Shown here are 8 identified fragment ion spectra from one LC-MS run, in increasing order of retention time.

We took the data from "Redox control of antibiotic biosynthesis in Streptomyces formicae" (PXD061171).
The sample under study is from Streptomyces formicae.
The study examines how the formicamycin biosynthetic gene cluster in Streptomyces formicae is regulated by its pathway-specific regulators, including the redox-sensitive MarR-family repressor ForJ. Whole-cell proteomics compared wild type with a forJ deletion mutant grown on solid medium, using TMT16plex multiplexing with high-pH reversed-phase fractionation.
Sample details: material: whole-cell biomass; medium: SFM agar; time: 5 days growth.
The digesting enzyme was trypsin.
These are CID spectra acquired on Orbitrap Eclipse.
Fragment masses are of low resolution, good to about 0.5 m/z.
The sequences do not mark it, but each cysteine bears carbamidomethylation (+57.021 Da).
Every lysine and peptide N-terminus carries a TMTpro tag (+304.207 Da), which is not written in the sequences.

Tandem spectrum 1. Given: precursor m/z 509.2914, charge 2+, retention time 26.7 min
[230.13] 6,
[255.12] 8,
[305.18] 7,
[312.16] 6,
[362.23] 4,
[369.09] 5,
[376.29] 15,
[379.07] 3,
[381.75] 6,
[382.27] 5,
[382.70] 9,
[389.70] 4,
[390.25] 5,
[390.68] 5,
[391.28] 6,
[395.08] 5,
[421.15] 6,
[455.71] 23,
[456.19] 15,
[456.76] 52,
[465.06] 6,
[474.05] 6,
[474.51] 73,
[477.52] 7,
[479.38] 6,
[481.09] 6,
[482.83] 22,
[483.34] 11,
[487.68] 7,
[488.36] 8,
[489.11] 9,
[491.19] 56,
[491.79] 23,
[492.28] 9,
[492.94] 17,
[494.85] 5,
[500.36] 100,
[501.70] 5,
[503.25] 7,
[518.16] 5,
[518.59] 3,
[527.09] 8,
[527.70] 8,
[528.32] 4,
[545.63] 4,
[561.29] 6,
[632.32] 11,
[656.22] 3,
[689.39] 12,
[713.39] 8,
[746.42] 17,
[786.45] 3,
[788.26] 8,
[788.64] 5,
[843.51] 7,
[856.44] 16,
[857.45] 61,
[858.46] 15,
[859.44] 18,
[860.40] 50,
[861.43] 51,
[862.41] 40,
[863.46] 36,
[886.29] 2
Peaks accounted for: p-H2O++ (500.36), b7 (746.42), b6 (689.39), b5 (632.32), y2-NH3 (255.12), b8 (843.51), a2 (391.28), y3-NH3 (312.16), b4 (561.29), y4-NH3 (369.09), b1 (362.23), y8 (656.22)
Sequence: GGAAAGGPR
Assignment confidence: 0.99
Explained intensity: 19%
Backbone bonds with an ion: 6 of 8
Protein match: Transcriptional regulator (KY5_0332c, A0A291Q0U0)
Precursor neutral mass: 1016.568 Da

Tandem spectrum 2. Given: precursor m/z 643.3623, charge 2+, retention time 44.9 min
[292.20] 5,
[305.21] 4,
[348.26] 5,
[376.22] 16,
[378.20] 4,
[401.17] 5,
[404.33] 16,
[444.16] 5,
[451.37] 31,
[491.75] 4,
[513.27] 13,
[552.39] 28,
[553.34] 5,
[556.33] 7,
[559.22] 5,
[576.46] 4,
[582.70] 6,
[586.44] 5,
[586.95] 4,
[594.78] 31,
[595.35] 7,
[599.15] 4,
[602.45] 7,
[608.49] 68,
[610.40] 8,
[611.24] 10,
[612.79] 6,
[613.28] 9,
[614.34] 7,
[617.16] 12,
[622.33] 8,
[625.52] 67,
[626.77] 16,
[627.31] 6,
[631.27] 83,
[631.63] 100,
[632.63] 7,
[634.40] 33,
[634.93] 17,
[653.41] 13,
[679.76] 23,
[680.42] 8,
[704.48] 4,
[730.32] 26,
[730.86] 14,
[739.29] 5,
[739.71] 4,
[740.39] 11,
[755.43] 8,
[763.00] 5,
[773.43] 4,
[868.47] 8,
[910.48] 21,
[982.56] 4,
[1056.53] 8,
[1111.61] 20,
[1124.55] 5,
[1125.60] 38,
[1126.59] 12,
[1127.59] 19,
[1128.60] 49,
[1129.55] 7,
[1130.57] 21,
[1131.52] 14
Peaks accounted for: p-H2O++ (634.40), y7 (910.48), b7 (1111.61), b1 (376.22), b2 (513.27), b5 (868.47), y5-NH3 (627.31), y3-NH3 (401.17), a1 (348.26), b6 (982.56), y6 (773.43)
Sequence: AHELLNER
Assignment confidence: 0.90
Explained intensity: 13%
Backbone bonds with an ion: 5 of 7
Protein match: site-specific DNA-methyltransferase (adenine-specific) (KY5_6035, A0A291QHY2)
Precursor neutral mass: 1284.710 Da

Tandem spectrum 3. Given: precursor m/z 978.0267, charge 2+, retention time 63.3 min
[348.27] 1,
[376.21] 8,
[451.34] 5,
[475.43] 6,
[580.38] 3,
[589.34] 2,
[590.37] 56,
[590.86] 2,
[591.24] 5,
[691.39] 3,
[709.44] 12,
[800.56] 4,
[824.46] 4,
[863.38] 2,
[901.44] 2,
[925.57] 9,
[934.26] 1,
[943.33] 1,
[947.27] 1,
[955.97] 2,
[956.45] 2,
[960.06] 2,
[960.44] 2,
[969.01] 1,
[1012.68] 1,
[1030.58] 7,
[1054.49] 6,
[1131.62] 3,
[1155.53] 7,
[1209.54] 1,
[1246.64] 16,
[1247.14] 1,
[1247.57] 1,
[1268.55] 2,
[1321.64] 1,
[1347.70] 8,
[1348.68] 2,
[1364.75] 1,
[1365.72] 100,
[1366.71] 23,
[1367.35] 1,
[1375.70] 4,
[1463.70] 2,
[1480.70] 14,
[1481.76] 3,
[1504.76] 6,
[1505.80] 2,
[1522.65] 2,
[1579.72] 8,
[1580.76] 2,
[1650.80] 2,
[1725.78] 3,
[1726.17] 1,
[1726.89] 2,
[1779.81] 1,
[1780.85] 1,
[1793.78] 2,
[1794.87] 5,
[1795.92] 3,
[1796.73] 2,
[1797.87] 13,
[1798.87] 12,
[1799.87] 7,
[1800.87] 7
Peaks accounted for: y9 (1365.72), b3 (590.37), y9 M+1 (1366.71), b9 (1246.64), y10 (1480.70), y3 (709.44), y5 (925.57), y9-H2O or a10 (1347.70), b1 (376.21), y11 (1579.72), b7 (1030.58), y7 (1155.53), b2 (475.43), b11 (1504.76), y6 (1054.49), y1 (451.34), b5 (800.56), y4 (824.46), b10 (1375.70), y2 (580.38), y10 M+1 (1481.76), y3-H2O (691.39), b8 (1131.62), y11 M+1 (1580.76), y8 (1268.55), b11 M+1 (1505.80), a1 (348.27)
Sequence: AVDPLTETDEEK
Assignment confidence: 0.99
Explained intensity: 76%
Backbone bonds with an ion: 11 of 11
Protein match: L-O-lysylphosphatidylglycerol synthase (KY5_2160, A0A291Q6K3)
Precursor neutral mass: 1954.039 Da

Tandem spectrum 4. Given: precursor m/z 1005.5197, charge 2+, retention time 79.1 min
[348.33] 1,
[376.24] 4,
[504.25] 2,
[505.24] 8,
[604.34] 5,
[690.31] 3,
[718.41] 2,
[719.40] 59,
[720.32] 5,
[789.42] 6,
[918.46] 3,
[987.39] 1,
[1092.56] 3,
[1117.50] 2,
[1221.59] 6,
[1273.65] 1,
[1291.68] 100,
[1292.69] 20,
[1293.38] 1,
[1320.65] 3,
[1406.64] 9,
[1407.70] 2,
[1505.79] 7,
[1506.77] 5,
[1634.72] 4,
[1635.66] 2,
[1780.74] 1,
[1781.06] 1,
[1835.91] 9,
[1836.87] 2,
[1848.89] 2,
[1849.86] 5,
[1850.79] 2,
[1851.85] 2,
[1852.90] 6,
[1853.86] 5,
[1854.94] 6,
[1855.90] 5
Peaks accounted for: y11 (1291.68), b4 (719.40), y11 M+1 (1292.69), y12 (1406.64), b14 (1835.91), b2 (505.24), y13 (1505.79), b8 (1221.59), y7 (789.42), b4 M+1 (720.32), b3 (604.34), b11 (1506.77), y14 (1634.72), b1 (376.24), b7 (1092.56), b9 (1320.65), y6 (690.31), y8 (918.46), b14 M+1 (1836.87), y14 M+1 (1635.66), y4 (504.25), y12 M+1 (1407.70), a1 (348.33), y11-H2O (1273.65)
Sequence: AEVDPYLEVGEITDR
Assignment confidence: 0.99
Explained intensity: 86%
Backbone bonds with an ion: 9 of 14
Protein match: UbiD family decarboxylase associated with menaquinone via futalosine (KY5_4600, A0A291QDH7)
Precursor neutral mass: 2009.025 Da

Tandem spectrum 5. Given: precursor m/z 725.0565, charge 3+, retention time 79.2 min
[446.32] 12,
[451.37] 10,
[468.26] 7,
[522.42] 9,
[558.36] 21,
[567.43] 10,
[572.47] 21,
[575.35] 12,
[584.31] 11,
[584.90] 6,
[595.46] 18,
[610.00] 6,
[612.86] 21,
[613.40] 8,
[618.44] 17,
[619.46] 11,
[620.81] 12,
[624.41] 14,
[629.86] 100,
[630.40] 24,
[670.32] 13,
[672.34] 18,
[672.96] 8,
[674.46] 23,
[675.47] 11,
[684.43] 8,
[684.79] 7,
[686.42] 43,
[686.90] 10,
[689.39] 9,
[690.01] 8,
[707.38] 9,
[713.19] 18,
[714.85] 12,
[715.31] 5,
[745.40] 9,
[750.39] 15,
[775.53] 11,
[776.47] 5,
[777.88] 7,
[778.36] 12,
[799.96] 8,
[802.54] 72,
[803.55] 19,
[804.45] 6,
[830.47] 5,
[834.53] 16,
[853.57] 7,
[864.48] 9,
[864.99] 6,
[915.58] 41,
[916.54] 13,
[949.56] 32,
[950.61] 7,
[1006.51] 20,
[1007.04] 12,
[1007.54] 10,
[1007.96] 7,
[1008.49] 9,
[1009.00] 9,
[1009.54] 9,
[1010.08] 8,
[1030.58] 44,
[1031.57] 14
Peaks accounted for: b9++ (629.86), y8 (802.54), y10 (1030.58), b10++ (686.42), y9 (915.58), b6 (949.56), y6 (674.46), y12++ (612.86), b8++ (572.47), y5-NH3 (558.36), b7 (1006.51), y8 M+1 (803.55), b5 (834.53), b12++ (750.39), b3 (624.41), y10 M+1 (1031.57), y9 M+1 (916.54), y13++ (670.32), y4 (446.32), b11++ (714.85), y5 (575.35), y6 M+1 (675.47), y15++ (775.53), y11++ (584.31), b2 (567.43), y7 (745.40), b14++ (864.48), b13++ (799.96), y17++ (853.57), b1 (468.26), b6 M+1 (950.61)
Sequence: YVGPIDGHDIGAVESALR
Assignment confidence: 0.99
Explained intensity: 67%
Backbone bonds with an ion: 13 of 17
Protein match: 1-deoxy-D-xylulose-5-phosphate synthase (dxs, A0A291QKB6)
Precursor neutral mass: 2172.148 Da

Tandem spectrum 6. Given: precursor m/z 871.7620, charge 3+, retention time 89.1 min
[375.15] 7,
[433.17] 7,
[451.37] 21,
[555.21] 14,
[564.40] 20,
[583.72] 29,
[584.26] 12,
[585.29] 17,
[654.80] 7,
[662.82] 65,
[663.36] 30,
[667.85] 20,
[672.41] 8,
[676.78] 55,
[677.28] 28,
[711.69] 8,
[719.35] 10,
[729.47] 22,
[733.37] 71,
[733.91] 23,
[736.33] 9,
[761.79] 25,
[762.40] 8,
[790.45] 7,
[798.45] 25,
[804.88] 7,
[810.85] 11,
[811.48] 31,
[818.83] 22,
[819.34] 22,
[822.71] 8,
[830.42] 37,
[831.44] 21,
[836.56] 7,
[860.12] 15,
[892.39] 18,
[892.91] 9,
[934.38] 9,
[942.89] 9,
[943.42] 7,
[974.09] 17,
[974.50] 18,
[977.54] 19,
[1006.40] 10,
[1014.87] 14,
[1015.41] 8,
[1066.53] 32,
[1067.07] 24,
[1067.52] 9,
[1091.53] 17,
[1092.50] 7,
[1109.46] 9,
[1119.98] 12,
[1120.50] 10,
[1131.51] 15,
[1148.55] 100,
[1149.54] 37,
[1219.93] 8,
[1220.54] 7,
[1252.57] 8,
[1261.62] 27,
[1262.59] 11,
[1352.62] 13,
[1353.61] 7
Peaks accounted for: y11 (1148.55), b9++ (733.37), b8++ (676.78), y8 (830.42), y11 M+1 (1149.54), b7++ (583.72), y12 (1261.62), b10++ (761.79), b11++ (818.83), y7 (729.47), y8 M+1 (831.44), y9 (977.54), b12++ (892.39), y5 (585.29), y10 or b6-H2O (1091.53), y11-NH3 (1131.51), b15++ (1014.87), b6++ (555.21), b8 (1352.62), b17++ (1119.98), y12 M+1 (1262.59), b6 (1109.46), b13++ (942.89), b3 (736.33), y6 (672.41), b19++ (1219.93), y3 (375.15), b4++ (433.17), b8 M+1 (1353.61)
Sequence: FFHEEDGWIGNFTGSPIAER
Assignment confidence: 0.99
Explained intensity: 54%
Backbone bonds with an ion: 14 of 19
Protein match: Acireductone dioxygenase (mtnD, A0A291Q4U7)
Precursor neutral mass: 2612.264 Da

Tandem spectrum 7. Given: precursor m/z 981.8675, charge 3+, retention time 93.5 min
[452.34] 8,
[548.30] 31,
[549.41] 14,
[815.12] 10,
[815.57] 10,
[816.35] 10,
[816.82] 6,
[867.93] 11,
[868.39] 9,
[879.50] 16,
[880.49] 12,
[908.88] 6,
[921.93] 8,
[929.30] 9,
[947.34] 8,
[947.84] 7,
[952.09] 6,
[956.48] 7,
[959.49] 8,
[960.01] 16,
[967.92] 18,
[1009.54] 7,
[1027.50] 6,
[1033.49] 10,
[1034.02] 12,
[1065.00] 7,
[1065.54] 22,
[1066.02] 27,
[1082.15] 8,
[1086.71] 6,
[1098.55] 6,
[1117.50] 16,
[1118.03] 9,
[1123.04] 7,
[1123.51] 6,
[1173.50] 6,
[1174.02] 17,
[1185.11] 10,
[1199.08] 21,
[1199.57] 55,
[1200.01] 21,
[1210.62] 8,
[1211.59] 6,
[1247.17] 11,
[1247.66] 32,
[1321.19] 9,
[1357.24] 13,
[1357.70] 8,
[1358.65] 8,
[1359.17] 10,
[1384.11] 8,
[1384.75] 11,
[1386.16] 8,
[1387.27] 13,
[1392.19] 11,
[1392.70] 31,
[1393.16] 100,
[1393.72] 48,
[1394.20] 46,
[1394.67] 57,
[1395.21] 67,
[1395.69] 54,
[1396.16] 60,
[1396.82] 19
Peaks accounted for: b8 (1199.57), y2 (548.30), y16++ (1065.54), b18++ (1199.08), b17++ (1117.50), y5 (879.50), y2 M+1 (549.41), b12++ (867.93), b15++ (1033.49), b4 (815.57), y8 (1210.62), b1 (452.34), b6-H2O (1009.54), b7 (1098.55), b6 (1027.50), y8 M+1 (1211.59)
Sequence: FFTDLVATTNYRPAYPAYPK
Assignment confidence: 0.99
Explained intensity: 22%
Backbone bonds with an ion: 9 of 19
Protein match: N-Acetyl-D-glucosamine ABC transport system, sugar-binding protein (KY5_5558c, A0A291QGC8)
Precursor neutral mass: 2942.581 Da

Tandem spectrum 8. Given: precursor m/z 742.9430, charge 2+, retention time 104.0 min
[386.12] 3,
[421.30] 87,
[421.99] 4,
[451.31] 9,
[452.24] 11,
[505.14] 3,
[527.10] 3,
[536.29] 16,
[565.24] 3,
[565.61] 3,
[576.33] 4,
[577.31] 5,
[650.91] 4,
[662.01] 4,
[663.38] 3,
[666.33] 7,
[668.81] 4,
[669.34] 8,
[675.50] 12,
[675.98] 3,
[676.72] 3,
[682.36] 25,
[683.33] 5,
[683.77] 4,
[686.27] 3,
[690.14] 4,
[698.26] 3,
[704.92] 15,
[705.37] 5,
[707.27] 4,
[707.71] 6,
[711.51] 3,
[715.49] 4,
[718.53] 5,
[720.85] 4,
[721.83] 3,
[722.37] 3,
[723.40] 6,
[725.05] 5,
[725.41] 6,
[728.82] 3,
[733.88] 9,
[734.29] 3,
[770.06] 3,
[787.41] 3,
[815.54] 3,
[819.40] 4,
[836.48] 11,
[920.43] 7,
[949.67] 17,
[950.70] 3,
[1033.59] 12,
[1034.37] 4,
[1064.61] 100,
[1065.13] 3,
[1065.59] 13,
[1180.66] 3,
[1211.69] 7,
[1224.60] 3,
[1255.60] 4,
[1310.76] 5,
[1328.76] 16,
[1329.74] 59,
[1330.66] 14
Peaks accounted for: b7 (1064.61), y3 (421.30), b6 (949.67), y4 (536.29), y9 (1033.59), b1 (452.24), b5 (836.48), p-H2O++ (733.88), b8 (1211.69), y8 (920.43), b3 (666.33), b4 (723.40), b4-H2O (705.37), b9 (1310.76), y7 (819.40), b6 M+1 (950.70)
Sequence: FLTGILDFVR
Assignment confidence: 0.99
Explained intensity: 49%
Backbone bonds with an ion: 9 of 9
Protein match: FAD-binding protein (KY5_6674, A0A291QJE3)
Precursor neutral mass: 1483.871 Da